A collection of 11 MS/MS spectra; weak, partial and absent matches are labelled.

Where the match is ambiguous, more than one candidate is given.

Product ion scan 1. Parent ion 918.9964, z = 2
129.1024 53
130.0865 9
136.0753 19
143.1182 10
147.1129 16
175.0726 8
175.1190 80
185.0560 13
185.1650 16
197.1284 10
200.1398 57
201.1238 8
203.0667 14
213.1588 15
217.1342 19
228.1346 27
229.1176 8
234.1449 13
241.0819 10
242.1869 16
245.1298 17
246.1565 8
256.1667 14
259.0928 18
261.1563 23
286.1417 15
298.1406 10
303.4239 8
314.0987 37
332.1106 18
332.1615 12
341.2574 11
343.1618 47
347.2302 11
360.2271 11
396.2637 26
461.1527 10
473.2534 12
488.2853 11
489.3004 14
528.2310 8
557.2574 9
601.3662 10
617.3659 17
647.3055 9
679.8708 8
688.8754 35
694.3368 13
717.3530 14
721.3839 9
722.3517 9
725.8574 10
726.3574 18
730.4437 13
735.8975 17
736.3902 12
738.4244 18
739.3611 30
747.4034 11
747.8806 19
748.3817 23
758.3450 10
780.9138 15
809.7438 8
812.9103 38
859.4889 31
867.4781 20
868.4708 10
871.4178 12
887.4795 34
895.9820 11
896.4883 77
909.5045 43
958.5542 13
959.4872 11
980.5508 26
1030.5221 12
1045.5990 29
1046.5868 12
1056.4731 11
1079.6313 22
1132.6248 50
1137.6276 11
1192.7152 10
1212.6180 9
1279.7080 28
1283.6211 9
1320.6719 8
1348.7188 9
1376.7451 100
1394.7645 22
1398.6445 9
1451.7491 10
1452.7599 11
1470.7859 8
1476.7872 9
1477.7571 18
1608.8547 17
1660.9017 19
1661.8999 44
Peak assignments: 175.12 = y1+ +R; 246.16 = y2+ +A; 758.35 = y6+; 871.42 = y7+ +L; 1212.62 = y10+ +DLL; 812.91 = y14++; 213.16 = b2+ +VL; 1079.63 = b10+; 1477.76 = b13+ +HM(ox)N; 694.34 = y6-CH4SO+; 780.91 = y14-CH4SO++; 185.17 = a2+
Top hit: VLPSDLDLLLHM(ox)NNAR (very likely)
PTMs: oxidation on M12
Formula: C79H133N23O25S
Calculated monoisotopic mass: 1835.9564 Da
Error: +11.9 ppm
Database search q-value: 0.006
Measured neutral mass: 1835.978 Da

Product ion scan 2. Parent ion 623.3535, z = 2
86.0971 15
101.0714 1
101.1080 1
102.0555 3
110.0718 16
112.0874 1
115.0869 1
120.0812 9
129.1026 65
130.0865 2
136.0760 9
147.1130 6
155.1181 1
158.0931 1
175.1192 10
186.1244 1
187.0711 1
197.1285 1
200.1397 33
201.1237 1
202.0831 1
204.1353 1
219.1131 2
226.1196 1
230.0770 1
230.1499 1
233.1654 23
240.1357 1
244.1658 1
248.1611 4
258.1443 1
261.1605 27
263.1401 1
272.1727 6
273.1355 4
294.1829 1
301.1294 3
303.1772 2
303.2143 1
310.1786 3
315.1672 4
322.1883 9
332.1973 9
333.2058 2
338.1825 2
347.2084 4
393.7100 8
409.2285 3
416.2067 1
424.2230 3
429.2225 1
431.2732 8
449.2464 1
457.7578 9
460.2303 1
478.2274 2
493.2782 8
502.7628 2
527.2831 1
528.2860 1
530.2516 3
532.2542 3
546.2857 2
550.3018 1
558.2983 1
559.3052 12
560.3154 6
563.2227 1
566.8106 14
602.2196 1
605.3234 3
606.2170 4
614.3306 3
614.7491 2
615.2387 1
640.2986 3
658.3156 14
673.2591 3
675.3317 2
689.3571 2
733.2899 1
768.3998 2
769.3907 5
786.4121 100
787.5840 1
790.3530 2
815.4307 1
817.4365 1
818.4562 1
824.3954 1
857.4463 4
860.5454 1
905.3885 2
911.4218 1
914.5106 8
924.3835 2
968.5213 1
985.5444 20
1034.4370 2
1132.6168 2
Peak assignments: 147.11 = y1+ +K; 303.21 = y2+ +R; 431.27 = y3+ +Q; 560.32 = y4+ +E; 689.36 = y5+ +E; 786.41 = y6+ +P; 393.71 = y6++; 914.51 = y7+ +K; 457.76 = y7++; 985.54 = y8+ +A; 493.28 = y8++; 1132.62 = y9+ +F; 566.81 = y9++; 261.16 = b2+ +IF; 332.20 = b3+ +A; 815.43 = b7+; 550.30 = b9++ +QR; 129.10 = y1-H2O+; 130.09 = y1-NH3+; 768.40 = y6-H2O+; 769.39 = y6-NH3+; 449.25 = y7-NH3++; 968.52 = y8-NH3+; 558.30 = y9-NH3++; 233.17 = a2+; 200.14 = internal AK; 219.11 = internal FA; 347.21 = internal FAK; 86.10 = L/I immonium; 101.07 = Q immonium; 101.11 = K immonium; 102.06 = E immonium; 112.09 = R-NH3 immonium; 120.08 = F immonium
Top hit: IFAKPEEQRK (near certain)
PTMs: none
Formula: C56H92N16O16
Calculated monoisotopic mass: 1244.6877 Da
Error: +3.8 ppm
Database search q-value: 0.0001
Measured neutral mass: 1244.692 Da

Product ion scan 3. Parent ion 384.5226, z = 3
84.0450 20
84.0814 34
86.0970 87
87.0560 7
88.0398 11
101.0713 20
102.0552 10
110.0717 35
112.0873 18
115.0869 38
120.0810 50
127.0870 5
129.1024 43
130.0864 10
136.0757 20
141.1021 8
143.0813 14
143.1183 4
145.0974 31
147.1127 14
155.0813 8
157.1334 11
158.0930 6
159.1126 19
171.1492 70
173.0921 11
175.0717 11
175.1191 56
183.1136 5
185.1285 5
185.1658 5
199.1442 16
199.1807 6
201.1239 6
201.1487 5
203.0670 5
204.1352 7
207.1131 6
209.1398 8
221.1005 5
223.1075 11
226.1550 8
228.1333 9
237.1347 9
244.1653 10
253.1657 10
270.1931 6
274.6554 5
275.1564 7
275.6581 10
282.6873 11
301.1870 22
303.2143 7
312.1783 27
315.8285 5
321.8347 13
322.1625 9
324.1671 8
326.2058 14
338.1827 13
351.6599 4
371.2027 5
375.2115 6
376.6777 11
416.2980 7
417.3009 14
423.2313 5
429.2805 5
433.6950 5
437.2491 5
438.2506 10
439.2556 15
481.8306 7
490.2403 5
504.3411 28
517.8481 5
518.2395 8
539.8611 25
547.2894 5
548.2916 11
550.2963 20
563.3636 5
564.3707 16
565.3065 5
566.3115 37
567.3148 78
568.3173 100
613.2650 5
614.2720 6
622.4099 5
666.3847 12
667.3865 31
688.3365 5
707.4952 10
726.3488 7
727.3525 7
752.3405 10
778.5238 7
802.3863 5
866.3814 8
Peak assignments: 147.11 = y1+ +K; 371.20 = y3+ +HS; 518.24 = y4+ +M(ox); 752.34 = y6+ +SF; 376.68 = y6++; 866.38 = y7+ +N; 433.70 = y7++; 490.24 = y8++ +L; 173.09 = b2+ +TA; 129.10 = y1-H2O+; 130.09 = y1-NH3+; 688.34 = y6-CH4SO+; 802.39 = y7-CH4SO+; 155.08 = b2-H2O+; 145.10 = a2+; 84.08 = K-NH3 immonium; 86.10 = L/I immonium; 87.06 = N immonium; 110.07 = H immonium; 120.08 = F immonium
Top hit: TALNSFM(ox)HSK (near certain)
PTMs: oxidation on M7
Formula: C49H78N14O16S
Calculated monoisotopic mass: 1150.5441 Da
Error: +1.6 ppm
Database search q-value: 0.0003
Measured neutral mass: 1150.546 Da

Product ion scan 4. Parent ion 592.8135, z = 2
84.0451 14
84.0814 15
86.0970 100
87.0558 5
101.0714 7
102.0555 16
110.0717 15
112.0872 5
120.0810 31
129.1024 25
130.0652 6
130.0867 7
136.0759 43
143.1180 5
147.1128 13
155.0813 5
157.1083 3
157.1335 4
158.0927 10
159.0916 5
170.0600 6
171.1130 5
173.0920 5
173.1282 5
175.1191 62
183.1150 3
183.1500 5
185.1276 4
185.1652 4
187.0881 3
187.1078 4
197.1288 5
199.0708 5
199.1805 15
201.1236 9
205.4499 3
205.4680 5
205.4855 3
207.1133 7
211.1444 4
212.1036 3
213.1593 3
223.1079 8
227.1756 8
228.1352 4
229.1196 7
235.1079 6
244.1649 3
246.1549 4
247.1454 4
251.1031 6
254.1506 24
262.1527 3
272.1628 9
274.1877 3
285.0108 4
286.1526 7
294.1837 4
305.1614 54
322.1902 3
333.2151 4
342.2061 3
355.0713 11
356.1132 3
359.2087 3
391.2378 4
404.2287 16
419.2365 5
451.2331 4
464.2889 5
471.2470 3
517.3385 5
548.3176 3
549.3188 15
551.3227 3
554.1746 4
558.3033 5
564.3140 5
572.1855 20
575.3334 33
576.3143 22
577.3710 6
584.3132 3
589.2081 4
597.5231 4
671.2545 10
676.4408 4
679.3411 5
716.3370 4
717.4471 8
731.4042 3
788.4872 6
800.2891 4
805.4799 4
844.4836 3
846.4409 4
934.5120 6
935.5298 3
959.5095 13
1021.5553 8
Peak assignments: 147.11 = y1+ +K; 294.18 = y2+ +F; 464.29 = y4+ +AV; 577.37 = y5+ +L; 676.44 = y6+ +V; 805.48 = y7+ +E; 1021.56 = y9+ +SE; 251.10 = b2+ +YS; 129.10 = y1-H2O+; 130.09 = y1-NH3+; 223.11 = a2+; 471.25 = internal EEVL; 84.05 = E-H2O immonium; 84.08 = K-NH3 immonium; 86.10 = L/I immonium; 102.06 = E immonium; 120.08 = F immonium; 136.08 = Y immonium
Top hit: YSEEVLAVFK (near certain)
PTMs: none
Formula: C56H85N11O17
Calculated monoisotopic mass: 1183.6125 Da
Error: -0.0 ppm
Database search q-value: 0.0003
Measured neutral mass: 1183.612 Da

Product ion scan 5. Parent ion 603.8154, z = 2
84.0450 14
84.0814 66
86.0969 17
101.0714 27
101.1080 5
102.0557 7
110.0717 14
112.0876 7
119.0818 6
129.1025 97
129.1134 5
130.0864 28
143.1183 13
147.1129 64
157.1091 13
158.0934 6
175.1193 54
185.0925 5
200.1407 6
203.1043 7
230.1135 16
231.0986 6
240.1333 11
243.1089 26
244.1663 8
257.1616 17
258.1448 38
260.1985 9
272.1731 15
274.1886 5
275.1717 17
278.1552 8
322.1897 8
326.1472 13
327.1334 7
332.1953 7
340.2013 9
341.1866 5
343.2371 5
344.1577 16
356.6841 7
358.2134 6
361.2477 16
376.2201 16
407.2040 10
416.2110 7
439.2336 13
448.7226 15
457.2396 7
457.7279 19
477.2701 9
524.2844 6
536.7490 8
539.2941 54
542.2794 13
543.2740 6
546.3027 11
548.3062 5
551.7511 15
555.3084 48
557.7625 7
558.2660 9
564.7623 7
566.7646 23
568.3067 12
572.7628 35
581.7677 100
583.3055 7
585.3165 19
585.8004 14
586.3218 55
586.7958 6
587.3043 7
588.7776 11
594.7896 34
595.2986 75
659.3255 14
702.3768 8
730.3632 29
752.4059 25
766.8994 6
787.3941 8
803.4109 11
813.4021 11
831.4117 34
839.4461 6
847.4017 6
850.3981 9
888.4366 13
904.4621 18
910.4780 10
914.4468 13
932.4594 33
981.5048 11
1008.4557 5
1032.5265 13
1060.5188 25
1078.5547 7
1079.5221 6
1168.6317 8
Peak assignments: 147.11 = y1+ +K; 275.17 = y2+ +Q; 376.22 = y3+ +T; 477.27 = y4+ +T; 548.31 = y5+ +A; 659.33 = b6+; 730.36 = b7+ +A; 831.41 = b8+ +T; 416.21 = b8++; 932.46 = b9+ +T; 1060.52 = b10+ +Q; 129.10 = y1-H2O+; 130.09 = y1-NH3+; 257.16 = y2-H2O+; 258.14 = y2-NH3+; 356.68 = b7-H2O++; 813.40 = b8-H2O+; 407.20 = b8-H2O++; 914.45 = b9-H2O+; 457.73 = b9-H2O++; 129.11 = a1+; 904.46 = a9+; 1032.53 = a10+; 595.30 = precursor-NH3++; 84.05 = Q-NH3 immonium; 84.08 = K-NH3 immonium; 101.07 = Q immonium; 101.11 = K immonium; 112.09 = R-NH3 immonium
Top hit: RWGASTATTQK (near certain)
PTMs: none
Formula: C51H83N17O17
Calculated monoisotopic mass: 1205.6153 Da
Error: +0.8 ppm
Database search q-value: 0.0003
Measured neutral mass: 1205.616 Da

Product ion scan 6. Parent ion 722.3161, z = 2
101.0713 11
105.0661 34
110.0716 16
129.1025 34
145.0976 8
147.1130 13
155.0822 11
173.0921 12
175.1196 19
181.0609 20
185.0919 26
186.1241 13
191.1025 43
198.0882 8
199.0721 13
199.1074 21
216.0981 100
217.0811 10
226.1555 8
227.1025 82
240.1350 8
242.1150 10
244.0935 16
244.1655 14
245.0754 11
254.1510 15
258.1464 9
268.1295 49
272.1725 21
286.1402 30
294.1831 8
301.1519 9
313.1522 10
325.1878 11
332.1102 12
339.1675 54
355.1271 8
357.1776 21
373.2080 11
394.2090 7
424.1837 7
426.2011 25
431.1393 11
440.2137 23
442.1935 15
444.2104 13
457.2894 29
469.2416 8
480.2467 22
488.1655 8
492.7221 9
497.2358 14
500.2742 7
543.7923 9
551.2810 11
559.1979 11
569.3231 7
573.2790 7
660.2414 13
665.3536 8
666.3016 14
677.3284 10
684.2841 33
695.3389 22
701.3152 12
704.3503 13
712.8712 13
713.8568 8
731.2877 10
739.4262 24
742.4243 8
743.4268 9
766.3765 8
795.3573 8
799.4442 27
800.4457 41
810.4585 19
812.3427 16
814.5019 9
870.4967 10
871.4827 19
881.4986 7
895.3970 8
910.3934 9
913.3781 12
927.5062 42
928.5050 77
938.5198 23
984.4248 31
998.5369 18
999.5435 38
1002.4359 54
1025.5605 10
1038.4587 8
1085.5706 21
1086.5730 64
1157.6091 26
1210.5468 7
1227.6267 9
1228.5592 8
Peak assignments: 191.10 = y2+ +TA; 1002.44 = y10+; 216.10 = b2+ +SQ; 313.15 = b3+ +P; 442.19 = b4+ +E; 695.34 = b7+ +PGV; 766.38 = b8+ +A; 173.09 = y2-H2O+; 301.15 = y3-H2O+; 660.24 = y6-H2O+; 731.29 = y7-H2O+; 984.42 = y10-H2O+; 198.09 = b2-H2O+; 199.07 = b2-NH3+; 424.18 = b4-H2O+; 677.33 = b7-H2O+; 101.07 = Q immonium
Top hit: SQPEPGVADEDQTA (very likely)
PTMs: none
Formula: C58H90N16O27
Calculated monoisotopic mass: 1442.6161 Da
Error: +1.0 ppm
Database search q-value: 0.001
Measured neutral mass: 1442.618 Da

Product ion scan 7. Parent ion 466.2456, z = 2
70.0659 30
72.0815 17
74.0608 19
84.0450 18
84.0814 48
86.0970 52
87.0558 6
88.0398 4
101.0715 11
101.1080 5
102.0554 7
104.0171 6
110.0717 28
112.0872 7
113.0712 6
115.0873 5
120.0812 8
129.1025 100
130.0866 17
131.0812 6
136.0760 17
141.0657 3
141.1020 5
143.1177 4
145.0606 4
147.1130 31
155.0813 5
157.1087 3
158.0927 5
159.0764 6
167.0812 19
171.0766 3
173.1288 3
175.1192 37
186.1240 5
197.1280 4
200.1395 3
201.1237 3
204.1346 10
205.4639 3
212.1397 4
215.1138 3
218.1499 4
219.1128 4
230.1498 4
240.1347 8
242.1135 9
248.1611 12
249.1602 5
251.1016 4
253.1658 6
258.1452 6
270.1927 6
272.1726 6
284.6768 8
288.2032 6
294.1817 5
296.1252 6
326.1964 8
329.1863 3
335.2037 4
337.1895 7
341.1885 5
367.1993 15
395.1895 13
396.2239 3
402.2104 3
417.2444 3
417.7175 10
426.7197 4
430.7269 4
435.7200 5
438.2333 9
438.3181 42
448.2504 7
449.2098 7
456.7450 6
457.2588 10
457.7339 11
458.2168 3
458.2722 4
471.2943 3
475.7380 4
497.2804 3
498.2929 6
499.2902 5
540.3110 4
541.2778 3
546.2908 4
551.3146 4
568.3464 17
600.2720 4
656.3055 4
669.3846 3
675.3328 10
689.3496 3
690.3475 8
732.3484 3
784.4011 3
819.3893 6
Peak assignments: 147.11 = y1+ +K; 218.15 = y2+ +A; 546.29 = y5+ +QEA; 675.33 = y6+ +E; 129.10 = y1-H2O+; 130.09 = y1-NH3+; 200.14 = y2-H2O+; 201.12 = y2-NH3+; 240.13 = b2-NH3+; 101.11 = a1+; 457.73 = precursor-NH3++; 84.05 = E-H2O immonium; 84.08 = K-NH3 immonium; 101.07 = Q immonium; 102.06 = E immonium
Top hit: KQEQEAAK (toss-up) or QKEIEER (long shot)
More than one sequence is compatible with the scan.
Measured neutral mass: 930.477 Da

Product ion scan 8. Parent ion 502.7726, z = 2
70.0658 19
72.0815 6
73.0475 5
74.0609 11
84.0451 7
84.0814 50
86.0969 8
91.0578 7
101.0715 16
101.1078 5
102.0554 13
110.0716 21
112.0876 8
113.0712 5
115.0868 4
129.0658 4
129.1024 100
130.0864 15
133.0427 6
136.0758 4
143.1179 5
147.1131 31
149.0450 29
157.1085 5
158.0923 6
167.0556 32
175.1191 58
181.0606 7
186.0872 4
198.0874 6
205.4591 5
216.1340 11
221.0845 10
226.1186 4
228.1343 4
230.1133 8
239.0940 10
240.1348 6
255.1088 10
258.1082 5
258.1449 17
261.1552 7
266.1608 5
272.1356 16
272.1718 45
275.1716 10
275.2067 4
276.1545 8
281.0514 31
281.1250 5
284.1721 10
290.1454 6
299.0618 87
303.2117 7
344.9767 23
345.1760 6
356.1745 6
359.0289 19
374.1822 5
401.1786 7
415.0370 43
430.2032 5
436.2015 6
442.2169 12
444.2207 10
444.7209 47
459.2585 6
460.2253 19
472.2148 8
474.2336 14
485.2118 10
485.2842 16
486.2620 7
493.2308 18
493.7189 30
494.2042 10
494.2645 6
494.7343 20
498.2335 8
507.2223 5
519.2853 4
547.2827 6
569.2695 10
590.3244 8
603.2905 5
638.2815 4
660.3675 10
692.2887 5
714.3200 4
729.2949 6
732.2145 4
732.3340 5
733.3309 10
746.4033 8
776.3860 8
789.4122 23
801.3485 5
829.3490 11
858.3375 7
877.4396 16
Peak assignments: 175.12 = y1+ +R; 303.21 = y2+ +K; 547.28 = y4+ +DE; 660.37 = y5+ +I; 789.41 = y6+ +E; 459.26 = y7++ +K; 216.13 = b2+ +SK; 345.18 = b3+ +E; 157.11 = y1-H2O+; 158.09 = y1-NH3+; 494.26 = precursor-NH3++; 84.05 = E-H2O immonium; 84.08 = K-NH3 immonium; 86.10 = L/I immonium; 101.11 = K immonium; 102.06 = E immonium; 112.09 = R-NH3 immonium
Top hit: SKEIDEKR (very likely)
PTMs: none
Formula: C41H73N13O16
Calculated monoisotopic mass: 1003.5298 Da
Error: +0.8 ppm
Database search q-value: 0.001
Measured neutral mass: 1003.531 Da

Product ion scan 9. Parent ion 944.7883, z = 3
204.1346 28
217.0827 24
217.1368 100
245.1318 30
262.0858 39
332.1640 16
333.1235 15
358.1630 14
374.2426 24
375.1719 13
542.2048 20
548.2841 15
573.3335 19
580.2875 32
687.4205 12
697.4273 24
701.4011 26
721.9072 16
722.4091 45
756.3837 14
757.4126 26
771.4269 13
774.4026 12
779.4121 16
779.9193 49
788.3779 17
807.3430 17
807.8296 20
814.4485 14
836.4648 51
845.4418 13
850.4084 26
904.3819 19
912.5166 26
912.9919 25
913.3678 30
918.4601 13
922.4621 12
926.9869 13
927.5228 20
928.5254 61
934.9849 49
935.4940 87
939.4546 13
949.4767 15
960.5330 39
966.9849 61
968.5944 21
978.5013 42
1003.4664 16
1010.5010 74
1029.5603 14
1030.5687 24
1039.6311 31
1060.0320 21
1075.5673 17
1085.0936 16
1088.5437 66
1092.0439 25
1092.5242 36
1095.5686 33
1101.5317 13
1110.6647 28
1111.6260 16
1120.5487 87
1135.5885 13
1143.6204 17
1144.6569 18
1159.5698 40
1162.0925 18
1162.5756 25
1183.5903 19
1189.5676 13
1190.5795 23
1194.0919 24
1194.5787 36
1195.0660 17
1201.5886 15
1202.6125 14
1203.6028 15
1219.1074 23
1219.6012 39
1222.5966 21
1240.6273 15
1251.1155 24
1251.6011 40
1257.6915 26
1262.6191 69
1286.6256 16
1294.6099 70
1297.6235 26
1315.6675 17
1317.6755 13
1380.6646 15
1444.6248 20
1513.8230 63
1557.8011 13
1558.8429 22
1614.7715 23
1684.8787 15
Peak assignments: 1159.57 = y11+; 580.29 = y11++; 788.38 = y15++; 918.46 = y17++ +FL; 966.98 = y18++ +P; 1010.50 = y19++ +S; 1092.04 = y20++ +Y; 1120.55 = y21++ +G; 1194.09 = y22++ +F; 1222.60 = y23++ +G; 1251.12 = y24++ +G; 1294.61 = y25++ +S; 245.13 = b2+ +ML; 332.16 = b3+ +S; 1095.57 = y11-CH4SO+; 548.28 = y11-CH4SO++; 756.38 = y15-CH4SO++; 934.98 = y18-CH4SO++; 978.50 = y19-CH4SO++; 1060.03 = y20-CH4SO++; 1088.54 = y21-CH4SO++; 1219.11 = y24-CH4SO++; 1262.62 = y25-CH4SO++; 217.14 = a2+; 935.49 = y18-CH4SO++ 13C; 1219.60 = y24-CH4SO++ 13C
Top hit: MLSGGFGYSPFLSITDGNM(ox)PGTRPASR (very likely)
PTMs: oxidation on M19
Formula: C123H190N34O39S2
Calculated monoisotopic mass: 2831.3371 Da
Error: +2.1 ppm
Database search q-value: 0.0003
Measured neutral mass: 2831.343 Da

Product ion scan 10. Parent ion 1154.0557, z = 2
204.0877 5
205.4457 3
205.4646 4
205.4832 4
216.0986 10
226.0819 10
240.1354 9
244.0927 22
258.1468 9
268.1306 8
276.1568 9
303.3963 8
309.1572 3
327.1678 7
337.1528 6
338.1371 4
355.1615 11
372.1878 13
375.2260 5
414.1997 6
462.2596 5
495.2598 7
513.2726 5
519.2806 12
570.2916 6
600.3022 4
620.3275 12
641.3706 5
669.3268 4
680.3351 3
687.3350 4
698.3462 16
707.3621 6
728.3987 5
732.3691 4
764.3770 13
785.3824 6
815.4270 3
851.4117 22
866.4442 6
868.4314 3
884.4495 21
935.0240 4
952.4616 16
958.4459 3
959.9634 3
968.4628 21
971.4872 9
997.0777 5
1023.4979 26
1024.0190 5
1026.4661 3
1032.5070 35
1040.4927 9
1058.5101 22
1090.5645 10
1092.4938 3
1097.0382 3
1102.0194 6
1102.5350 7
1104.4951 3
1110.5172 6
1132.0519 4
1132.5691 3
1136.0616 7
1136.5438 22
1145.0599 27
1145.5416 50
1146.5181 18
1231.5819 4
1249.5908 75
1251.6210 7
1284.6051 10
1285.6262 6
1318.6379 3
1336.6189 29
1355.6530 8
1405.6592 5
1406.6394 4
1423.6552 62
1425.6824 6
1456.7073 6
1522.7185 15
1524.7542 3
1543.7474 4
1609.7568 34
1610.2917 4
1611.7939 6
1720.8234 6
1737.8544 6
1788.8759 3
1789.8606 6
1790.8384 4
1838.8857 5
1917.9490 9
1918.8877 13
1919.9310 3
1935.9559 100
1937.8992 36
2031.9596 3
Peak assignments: 276.16 = y2+ +EK; 375.23 = y3+ +V; 462.26 = y4+ +S; 519.28 = y5+ +G; 620.33 = y6+ +T; 707.36 = y7+ +S; 764.38 = y8+ +G; 851.41 = y9+ +S; 952.46 = y10+ +T; 1023.50 = y11+ +A; 1249.59 = y13+ +PE; 1336.62 = y14+ +S; 1423.66 = y15+ +S; 1522.72 = y16+ +V; 1609.76 = y17+ +S; 1838.89 = y19+ +TQ; 968.46 = y20++ +P; 1032.51 = y21++ +K; 1097.04 = y22++ +E; 244.09 = b2+ +NE; 372.19 = b3+ +K; 570.29 = b5+ +PT; 698.35 = b6+ +Q; 785.38 = b7+ +S; 884.45 = b8+ +V; 971.49 = b9+ +S; 1058.51 = b10+ +S; 1284.61 = b12+ +PE; 1355.65 = b13+ +A; 1456.71 = b14+ +T; 1543.75 = b15+ +S; 2031.96 = b21+; 258.15 = y2-H2O+; 1231.58 = y13-H2O+; 1318.64 = y14-H2O+; 1405.66 = y15-H2O+; 1406.64 = y15-NH3+; 1918.89 = y20-NH3+; 959.96 = y20-NH3++; 226.08 = b2-H2O+; 355.16 = b3-NH3+; 680.34 = b6-H2O+; 866.44 = b8-H2O+; 1040.49 = b10-H2O+; 669.33 = b13-H2O++; 958.45 = b20-NH3++; 216.10 = a2+; 1145.06 = precursor-H2O++; 1145.54 = precursor-NH3++; 309.16 = internal PTQ-H2O; 327.17 = internal PTQ; 414.20 = internal PTQS; 600.30 = internal PTQSVS
Top hit: NEKPTQSVSSPEATSGSTGSVEK (near certain)
PTMs: none
Formula: C93H155N27O41
Calculated monoisotopic mass: 2306.0874 Da
Error: +4.1 ppm
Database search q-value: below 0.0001
Measured neutral mass: 2306.097 Da

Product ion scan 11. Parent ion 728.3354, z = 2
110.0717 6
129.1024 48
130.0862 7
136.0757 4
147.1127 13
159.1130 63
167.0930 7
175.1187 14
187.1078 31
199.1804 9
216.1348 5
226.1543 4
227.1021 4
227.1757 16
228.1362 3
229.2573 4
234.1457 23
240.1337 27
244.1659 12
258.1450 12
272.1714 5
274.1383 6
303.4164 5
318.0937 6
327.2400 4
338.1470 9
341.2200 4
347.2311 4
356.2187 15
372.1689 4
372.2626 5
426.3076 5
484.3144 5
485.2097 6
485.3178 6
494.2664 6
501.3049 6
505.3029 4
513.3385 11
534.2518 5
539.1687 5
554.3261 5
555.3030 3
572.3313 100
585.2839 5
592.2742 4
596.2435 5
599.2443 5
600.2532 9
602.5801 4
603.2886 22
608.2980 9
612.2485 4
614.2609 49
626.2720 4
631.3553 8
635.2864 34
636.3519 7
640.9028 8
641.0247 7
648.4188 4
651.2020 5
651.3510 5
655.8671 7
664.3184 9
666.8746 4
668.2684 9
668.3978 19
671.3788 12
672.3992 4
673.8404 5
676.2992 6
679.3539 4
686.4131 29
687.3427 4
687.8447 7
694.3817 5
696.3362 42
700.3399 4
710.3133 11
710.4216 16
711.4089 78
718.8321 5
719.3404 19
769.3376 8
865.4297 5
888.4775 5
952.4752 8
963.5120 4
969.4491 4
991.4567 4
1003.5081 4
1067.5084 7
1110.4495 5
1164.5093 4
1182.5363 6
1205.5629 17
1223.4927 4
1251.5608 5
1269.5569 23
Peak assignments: 147.11 = y1+ +K; 234.15 = y2+ +S; 347.23 = y3+ +I; 494.27 = y4+ +M(ox); 608.30 = y5+ +N; 865.43 = y7+ +EK; 952.48 = y8+ +S; 1067.51 = y9+ +D; 534.25 = y9++; 1182.54 = y10+ +D; 1269.56 = y11+ +S; 635.29 = y11++; 187.11 = b2+ +SV; 274.14 = b3+ +S; 129.10 = y1-H2O+; 130.09 = y1-NH3+; 216.13 = y2-H2O+; 672.40 = y6-CH4SO+; 888.48 = y8-CH4SO+; 1003.51 = y9-CH4SO+; 1164.51 = y10-H2O+; 1205.56 = y11-CH4SO+; 1251.56 = y11-H2O+; 603.29 = y11-CH4SO++; 626.27 = y11-H2O++; 676.30 = y12-NH3++; 159.11 = a2+; 696.34 = precursor-CH4SO++; 719.34 = precursor-H2O++; 318.09 = internal SDD
Top hit: SVSDDSEKNM(ox)ISK (near certain)
PTMs: oxidation on M10
Formula: C57H98N16O26S
Calculated monoisotopic mass: 1454.6559 Da
Error: +0.2 ppm
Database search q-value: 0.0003
Measured neutral mass: 1454.656 Da

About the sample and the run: The sample comes from Homo sapiens. The peptides come from proteins digested with trypsin. Recorded with HCD fragmentation (instrument: Q Exactive HF).